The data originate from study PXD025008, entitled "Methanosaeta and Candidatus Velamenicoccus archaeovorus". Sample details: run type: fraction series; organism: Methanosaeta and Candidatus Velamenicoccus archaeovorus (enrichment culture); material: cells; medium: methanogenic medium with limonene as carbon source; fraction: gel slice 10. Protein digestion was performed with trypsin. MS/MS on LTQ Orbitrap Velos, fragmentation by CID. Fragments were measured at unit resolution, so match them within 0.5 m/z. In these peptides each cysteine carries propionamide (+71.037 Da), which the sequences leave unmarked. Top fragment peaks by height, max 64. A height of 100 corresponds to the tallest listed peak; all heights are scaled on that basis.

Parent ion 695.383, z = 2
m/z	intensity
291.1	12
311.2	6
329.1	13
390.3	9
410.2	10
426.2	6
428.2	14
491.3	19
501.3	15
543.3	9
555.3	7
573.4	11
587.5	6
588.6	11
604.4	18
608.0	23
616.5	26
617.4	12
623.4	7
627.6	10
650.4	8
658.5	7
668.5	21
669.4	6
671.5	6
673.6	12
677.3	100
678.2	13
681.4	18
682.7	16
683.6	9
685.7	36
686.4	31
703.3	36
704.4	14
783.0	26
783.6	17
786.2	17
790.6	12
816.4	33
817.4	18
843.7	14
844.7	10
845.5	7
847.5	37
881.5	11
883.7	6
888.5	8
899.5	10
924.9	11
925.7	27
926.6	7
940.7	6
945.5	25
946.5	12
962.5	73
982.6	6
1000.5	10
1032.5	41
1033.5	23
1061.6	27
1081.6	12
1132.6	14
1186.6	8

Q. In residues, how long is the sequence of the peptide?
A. 15 residues.

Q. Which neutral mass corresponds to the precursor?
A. The neutral mass is 1388.751 Da, from (m/z − 1.00728) × 2.

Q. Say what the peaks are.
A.
  291.1 y3 +SGK
  390.3 y4 +V
  491.3 y5 +T
  604.4 y6 +L
  790.6 y8 +VS
  847.5 y9 +G
  962.5 y10 +D
  1061.6 y11 +V
  1132.6 y12 +A
  623.4 y13^2+ +I
  329.1 b4
  428.2 b5 +V
  543.3 b6 +D
  899.5 b10
  1000.5 b11 +T
  1186.6 b13 +VS
  587.5 y6-NH3
  945.5 y10-NH3
  311.2 b4-H2O
  410.2 b5-H2O
  681.4 b8-H2O
  881.5 b10-H2O
  982.6 b11-H2O
  1081.6 b12-H2O
  671.5 a8
  686.4 precursor-H2O^2+
  946.5 y10-NH3 13C

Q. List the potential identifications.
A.
1) GSIAVDGVSLTVSGK	very strong, 99%

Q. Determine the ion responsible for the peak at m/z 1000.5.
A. Ion: b11. m/z: 1000.5. Corresponds to the first 11 residues (GSIAVDGVSLT), charge 1+.

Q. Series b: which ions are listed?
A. b4, b5, b6, b10, b11 and b13.